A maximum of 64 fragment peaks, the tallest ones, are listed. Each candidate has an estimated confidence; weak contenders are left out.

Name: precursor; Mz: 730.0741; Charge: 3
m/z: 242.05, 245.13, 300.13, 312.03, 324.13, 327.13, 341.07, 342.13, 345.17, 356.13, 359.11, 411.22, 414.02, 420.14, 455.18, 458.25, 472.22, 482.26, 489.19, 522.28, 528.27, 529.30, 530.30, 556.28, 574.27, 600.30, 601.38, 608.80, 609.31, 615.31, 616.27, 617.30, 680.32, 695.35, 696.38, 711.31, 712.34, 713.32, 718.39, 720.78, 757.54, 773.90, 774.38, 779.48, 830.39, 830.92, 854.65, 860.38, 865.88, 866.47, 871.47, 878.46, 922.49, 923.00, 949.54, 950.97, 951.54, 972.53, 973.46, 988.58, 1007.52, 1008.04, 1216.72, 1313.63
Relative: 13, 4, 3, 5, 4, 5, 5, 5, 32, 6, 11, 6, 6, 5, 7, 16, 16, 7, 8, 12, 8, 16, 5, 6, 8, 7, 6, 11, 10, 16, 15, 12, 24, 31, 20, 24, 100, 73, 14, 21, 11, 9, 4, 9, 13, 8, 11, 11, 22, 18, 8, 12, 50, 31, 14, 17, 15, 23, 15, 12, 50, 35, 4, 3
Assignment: HTAVIPIAGDQITNDIALGLR
Match confidence: 99%
Modified residues: none | Formula: C96H162N28O30 | Theoretical neutral mass: 2187.2012 Da | Error: -0.3 ppm | Cleavages seen: 11 of 20 | Protein: Cell division protein FtsA (ftsA, A0A1E7YTM9) | Position in protein: 227-247 | Neutral mass: 2187.200 Da | Residues the ladder does not order: H1-I5, P6-G9, D10-I12
Assigned peaks:
y3: 345.17
y4: 458.25
y5: 529.30
y7: 757.54
y8: 871.47
y9: 972.53
b5: 522.28
b9: 860.38
b12: 1216.72
b12 2+: 608.80
b15 2+: 773.90
b16 2+: 830.39
b17 2+: 865.88
b18 2+: 922.49
b19 2+: 950.97
b20 2+: 1007.52
y3-H2O: 327.13
y5 M+1: 530.30
y9 M+1: 973.46

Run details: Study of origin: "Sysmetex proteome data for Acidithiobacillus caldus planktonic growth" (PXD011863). Taxon: Acidithiobacillus caldus. Recorded for this sample: material: planktonic cells. The protease used was trypsin. The mass spectrometer used for acquisition was LTQ Orbitrap Elite. Expect fragment mass errors of up to 0.5 m/z.